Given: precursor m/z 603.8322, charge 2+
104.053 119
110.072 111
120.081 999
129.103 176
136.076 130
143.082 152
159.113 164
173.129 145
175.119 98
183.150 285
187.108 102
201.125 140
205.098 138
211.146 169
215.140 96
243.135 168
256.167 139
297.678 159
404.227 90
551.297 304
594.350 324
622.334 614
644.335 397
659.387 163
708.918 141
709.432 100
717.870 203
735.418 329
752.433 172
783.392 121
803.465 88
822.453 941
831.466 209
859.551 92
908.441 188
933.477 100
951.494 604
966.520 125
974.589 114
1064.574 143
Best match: AALESLAFQTR [99%]
Theoretical neutral mass: 1205.6404 Da
Precursor error: +7.8 ppm
Intensity explained: 56%
Cleavages seen: 8 of 10
Neutral mass: 1205.650 Da
Order not fixed by the main ion series: Q9-T10
Peaks accounted for:
immonium F: 120.08
b2: 143.08
internal SL-CO: 173.13
y1: 175.12
internal SL: 201.13
internal LE-CO: 215.14
internal LE: 243.14
b3: 256.17
y3: 404.23
y4: 551.30
y5: 622.33
y6: 735.42
y7: 822.45
y8-H2O: 933.48
y8: 951.49
y9: 1064.57

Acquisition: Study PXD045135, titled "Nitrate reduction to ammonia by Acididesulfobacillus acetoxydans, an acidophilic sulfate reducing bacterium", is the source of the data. The material is from Acididesulfobacillus acetoxydans. Experimental condition: strain: DSM 29876; material: cells; medium: anoxic basal medium with glycerol and yeast extract; time: mid-exponential phase; treatment: sulfate as electron acceptor (20 mM sulfate). Digestion protease: trypsin. Which instrument and fragmentation? Orbitrap Exploris 480 and HCD.